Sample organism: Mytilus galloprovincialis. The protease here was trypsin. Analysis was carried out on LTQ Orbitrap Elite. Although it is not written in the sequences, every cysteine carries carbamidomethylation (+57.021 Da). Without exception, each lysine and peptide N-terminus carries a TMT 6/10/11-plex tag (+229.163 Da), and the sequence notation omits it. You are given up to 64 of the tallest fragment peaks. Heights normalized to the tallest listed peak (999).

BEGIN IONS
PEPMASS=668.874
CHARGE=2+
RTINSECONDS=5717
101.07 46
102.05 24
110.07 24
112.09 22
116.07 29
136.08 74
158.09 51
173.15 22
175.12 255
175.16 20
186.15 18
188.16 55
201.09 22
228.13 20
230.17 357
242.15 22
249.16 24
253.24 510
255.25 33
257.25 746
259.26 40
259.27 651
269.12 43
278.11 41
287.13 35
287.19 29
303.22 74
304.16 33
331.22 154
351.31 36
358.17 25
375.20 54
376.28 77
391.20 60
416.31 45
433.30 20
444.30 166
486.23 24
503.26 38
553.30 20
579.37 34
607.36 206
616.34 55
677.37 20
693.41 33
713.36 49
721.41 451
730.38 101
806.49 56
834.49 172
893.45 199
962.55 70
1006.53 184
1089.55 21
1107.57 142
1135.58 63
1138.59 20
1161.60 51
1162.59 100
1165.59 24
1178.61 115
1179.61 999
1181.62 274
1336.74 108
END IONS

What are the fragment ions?
| m/z | ion |
|---|---|
| 175.12 | y1 +R |
| 304.16 | y2 +E |
| 375.20 | y3 +A |
| 503.26 | y4 +Q |
| 616.34 | y5 +L |
| 730.38 | y6 +N |
| 893.45 | y7 +Y |
| 1006.53 | y8 +L |
| 331.22 | b1 +T |
| 444.30 | b2 +L |
| 607.36 | b3 +Y |
| 721.41 | b4 +N |
| 834.49 | b5 +L |
| 962.55 | b6 +Q |
| 158.09 | y1-17 |
| 287.13 | y2-17 |
| 358.17 | y3-17 |
| 486.23 | y4-17 |
| 713.36 | y6-17 |
| 303.22 | a1 |
| 416.31 | a2 |
| 579.37 | a3 |
| 693.41 | a4 |
| 806.49 | a5 |
| 1336.74 | p |
| 391.20 | int. LYN |
| 101.07 | imm(Q) |
| 102.05 | imm(E) |
| 112.09 | imm(R-17) |
| 136.08 | imm(Y) |
| 230.17 | tag ion |

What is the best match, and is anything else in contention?
  TLYNLQAER [99%]

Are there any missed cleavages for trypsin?
No missed sites.

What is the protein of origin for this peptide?
UDP-N-acetylglucosamine diphosphorylase (MGAL_10B049153, A0A8B6DNN5), residues 133 to 141; it is shared, with other genes numbering 1.

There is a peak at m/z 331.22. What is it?
The peak at m/z 331.22 belongs to b1, i.e. the first residue (T), charge 1+.

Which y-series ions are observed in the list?
y1, y2, y3, y4, y5, y6, y7 and y8.